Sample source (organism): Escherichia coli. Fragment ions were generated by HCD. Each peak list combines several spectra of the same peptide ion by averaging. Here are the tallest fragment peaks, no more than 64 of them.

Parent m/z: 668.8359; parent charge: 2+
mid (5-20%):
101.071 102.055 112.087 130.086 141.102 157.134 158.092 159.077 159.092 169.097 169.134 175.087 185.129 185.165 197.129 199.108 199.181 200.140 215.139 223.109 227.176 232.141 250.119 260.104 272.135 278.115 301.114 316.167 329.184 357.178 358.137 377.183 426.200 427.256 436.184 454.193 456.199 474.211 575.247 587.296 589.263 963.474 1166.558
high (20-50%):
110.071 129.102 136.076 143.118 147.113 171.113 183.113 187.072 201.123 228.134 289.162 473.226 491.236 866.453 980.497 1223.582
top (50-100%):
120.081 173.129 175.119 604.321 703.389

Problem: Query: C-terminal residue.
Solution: Arginine, symbol R.

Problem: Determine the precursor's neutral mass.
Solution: With 1.00728 as the proton mass, (m/z − 1.00728) × 2 = 1335.657 Da.

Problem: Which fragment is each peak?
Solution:
* 175.119 = y1 +R
* 232.141 = y2 +G
* 289.162 = y3 +G
* 491.236 = y4 +W(ox)
* 604.321 = y5 +L
* 703.389 = y6 +V
* 866.453 = y7 +Y
* 980.497 = y8 +N
* 1166.558 = y10 +GE
* 1223.582 = y11 +G
* 171.113 = b2 +LG
* 228.134 = b3 +G
* 357.178 = b4 +E
* 158.092 = y1-NH3
* 272.135 = y3-NH3
* 473.226 = y4-H2O
* 474.211 = y4-NH3
* 587.296 = y5-NH3
* 963.474 = y8-NH3
* 454.193 = b5-NH3
* 143.118 = a2
* 200.140 = a3
* 329.184 = a4
* 159.077 = internal-GE-CO
* 187.072 = internal-GE
* 250.119 = internal-NY-CO
* 260.104 = internal-W(ox)G
* 278.115 = internal-NY
* 301.114 = internal-GEN
* 316.167 = internal-LW(ox)
* 358.137 = internal-GGEN
* 377.183 = internal-NYV
* 102.055 = immonium E
* 112.087 = immonium R-NH3
* 136.076 = immonium Y
* 159.092 = immonium W

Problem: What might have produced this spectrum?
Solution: LGGENYVLW(ox)GGR (high)

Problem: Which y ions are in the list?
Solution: y1, y2, y3, y4, y5, y6, y7, y8, y10 and y11.